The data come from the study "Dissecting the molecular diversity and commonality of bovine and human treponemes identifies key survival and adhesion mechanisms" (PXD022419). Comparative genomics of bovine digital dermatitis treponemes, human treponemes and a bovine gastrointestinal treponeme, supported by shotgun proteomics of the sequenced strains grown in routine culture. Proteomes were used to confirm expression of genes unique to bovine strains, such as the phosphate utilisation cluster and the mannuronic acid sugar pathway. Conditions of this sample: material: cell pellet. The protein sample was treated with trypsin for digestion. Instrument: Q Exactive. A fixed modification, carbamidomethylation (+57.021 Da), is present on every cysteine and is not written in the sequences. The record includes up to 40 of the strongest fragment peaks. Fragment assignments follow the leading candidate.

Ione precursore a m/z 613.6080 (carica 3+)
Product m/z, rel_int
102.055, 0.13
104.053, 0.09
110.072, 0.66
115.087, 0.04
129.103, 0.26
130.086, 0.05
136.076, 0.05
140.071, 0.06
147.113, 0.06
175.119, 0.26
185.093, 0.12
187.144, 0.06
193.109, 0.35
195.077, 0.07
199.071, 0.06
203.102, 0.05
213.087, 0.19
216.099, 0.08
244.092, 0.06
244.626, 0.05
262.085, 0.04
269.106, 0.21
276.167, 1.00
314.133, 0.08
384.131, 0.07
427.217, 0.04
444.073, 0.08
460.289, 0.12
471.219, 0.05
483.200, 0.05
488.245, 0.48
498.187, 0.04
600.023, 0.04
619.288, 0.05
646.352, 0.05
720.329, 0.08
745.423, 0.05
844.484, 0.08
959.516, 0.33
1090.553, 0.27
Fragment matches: 175.119 y_1; 276.167 y_2; 488.245 y_4; 244.626 y_4^2+; 619.288 y_5; 720.329 y_6; 471.219 y_4-17; 213.087 b_2-18; 314.133 b_3-18; 427.217 b_4-18; 102.055 a_1; 203.102 a_2; 216.099 int TN; 244.092 int NE; 104.053 imm M
Candidate peptides:
1. ETTLNESETNTMPDTR - probable
Elemental formula: C72H119N21O33S
Mass error: +1.2 ppm
Explained intensity: 45%
Bond coverage: 5 of 15
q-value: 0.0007
Neutral mass: 1837.802 Da
Order not fixed by the main ion series: E1-N10, P13-D14
Likely also present: HMDVVADSVVR, charge 2, m/z 614.31; its peaks: 269.106 b_2; 384.131 b_3; 460.289 y_4; 483.200 b_4; 646.352 y_6; 745.423 y_7; 844.484 y_8; 959.516 y_9; 1090.553 y_10